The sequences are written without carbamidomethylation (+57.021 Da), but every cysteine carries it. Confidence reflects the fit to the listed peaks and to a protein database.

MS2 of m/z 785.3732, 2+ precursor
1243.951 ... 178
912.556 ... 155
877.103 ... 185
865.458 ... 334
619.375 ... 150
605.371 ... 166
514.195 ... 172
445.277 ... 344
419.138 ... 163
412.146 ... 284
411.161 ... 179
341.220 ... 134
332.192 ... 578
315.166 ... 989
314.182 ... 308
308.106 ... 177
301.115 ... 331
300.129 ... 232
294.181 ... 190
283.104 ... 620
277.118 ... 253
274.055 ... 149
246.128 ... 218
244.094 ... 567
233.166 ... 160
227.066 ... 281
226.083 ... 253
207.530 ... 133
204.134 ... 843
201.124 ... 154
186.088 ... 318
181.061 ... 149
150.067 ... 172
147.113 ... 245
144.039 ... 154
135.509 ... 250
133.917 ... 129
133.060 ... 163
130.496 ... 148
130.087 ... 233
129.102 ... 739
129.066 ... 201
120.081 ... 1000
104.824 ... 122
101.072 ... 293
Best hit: QDGQFEFCLLQGK
Match probability: 99%
Cleavages seen: 7 of 12
From protein: Gasdermin-E (Gsdme, Q9Z2D3)
Residues: 228-240
Organism: Mus musculus
Ion assignments:
1243.951 ... 178 unassigned
912.556 ... 155 unassigned
877.103 ... 185 unassigned
865.458 ... 334 y7
619.375 ... 150 unassigned
605.371 ... 166 unassigned
514.195 ... 172 unassigned
445.277 ... 344 y4
419.138 ... 163 unassigned
412.146 ... 284 b4-NH3
411.161 ... 179 b4-H2O
341.220 ... 134 unassigned
332.192 ... 578 y3
315.166 ... 989 y3-NH3
314.182 ... 308 y3-H2O
308.106 ... 177 internal FC
301.115 ... 331 b3
300.129 ... 232 unassigned
294.181 ... 190 unassigned
283.104 ... 620 b3-H2O
277.118 ... 253 internal FE
274.055 ... 149 unassigned
246.128 ... 218 unassigned
244.094 ... 567 b2
233.166 ... 160 unassigned
227.066 ... 281 b2-NH3
226.083 ... 253 b2-H2O
207.530 ... 133 unassigned
204.134 ... 843 y2
201.124 ... 154 unassigned
186.088 ... 318 internal GQ
181.061 ... 149 unassigned
150.067 ... 172 unassigned
147.113 ... 245 y1
144.039 ... 154 unassigned
135.509 ... 250 unassigned
133.917 ... 129 unassigned
133.060 ... 163 unassigned
130.496 ... 148 unassigned
130.087 ... 233 y1-NH3
129.102 ... 739 y1-H2O
129.066 ... 201 unassigned
120.081 ... 1000 immonium F
104.824 ... 122 unassigned
101.072 ... 293 a1

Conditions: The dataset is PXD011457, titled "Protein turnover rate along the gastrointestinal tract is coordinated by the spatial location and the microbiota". This one is from Mus musculus. Recorded for this sample: fraction: SAX fraction pH 3. The proteins underwent trypsin digestion. Precursors were fragmented using HCD.